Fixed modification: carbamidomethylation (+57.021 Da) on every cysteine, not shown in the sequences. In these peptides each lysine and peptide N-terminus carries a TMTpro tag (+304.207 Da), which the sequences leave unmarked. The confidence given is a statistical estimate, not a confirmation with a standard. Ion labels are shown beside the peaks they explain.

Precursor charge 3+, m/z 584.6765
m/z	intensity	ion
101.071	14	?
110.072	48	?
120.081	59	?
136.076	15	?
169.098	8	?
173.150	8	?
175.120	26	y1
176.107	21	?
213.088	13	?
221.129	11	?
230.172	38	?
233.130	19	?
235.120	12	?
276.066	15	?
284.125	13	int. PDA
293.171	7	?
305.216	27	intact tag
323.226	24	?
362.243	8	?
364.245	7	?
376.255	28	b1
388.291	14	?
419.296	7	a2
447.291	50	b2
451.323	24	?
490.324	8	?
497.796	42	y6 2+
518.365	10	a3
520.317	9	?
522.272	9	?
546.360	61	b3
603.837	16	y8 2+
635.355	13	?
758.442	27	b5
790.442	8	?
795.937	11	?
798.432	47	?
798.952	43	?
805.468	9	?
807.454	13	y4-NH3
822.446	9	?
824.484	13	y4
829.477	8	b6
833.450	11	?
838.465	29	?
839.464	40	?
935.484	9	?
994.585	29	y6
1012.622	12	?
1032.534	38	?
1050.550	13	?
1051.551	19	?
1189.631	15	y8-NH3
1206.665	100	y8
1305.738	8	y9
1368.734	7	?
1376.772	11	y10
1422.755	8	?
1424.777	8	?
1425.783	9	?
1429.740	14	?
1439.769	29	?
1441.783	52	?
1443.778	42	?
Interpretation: AAVPDAVGKCR
Probability correct: 99%
PTMs: only the fixed ones
Theoretical neutral mass: 1751.0009 Da
Error: +3.8 ppm
Order not fixed by the main ion series: P4-D5, G8-C10

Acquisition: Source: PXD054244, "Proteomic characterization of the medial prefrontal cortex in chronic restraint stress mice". Source organism: Mus musculus. Proteins were subjected to digestion with trypsin. The experiment used Orbitrap Fusion Lumos as its mass spectrometer.